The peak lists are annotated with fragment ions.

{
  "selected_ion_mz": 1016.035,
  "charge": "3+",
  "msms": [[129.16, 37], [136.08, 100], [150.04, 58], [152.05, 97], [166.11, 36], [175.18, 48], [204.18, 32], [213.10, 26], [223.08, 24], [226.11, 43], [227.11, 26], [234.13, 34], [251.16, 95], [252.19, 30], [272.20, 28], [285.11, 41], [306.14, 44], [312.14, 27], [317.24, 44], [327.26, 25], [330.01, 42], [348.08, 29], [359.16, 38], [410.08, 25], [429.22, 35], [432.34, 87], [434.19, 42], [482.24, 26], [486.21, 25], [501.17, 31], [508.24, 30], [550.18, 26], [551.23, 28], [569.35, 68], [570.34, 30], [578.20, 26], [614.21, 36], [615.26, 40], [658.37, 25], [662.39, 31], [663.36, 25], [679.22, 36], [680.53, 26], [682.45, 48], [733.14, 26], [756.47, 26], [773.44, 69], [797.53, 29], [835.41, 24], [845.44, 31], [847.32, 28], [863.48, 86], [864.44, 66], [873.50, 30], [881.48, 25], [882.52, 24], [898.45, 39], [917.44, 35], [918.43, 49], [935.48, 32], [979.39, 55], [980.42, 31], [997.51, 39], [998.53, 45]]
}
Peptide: not identified

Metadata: This one is from Mus musculus. Measured on Orbitrap Fusion Lumos. Fragments were measured at unit resolution, so match them within 0.5 m/z.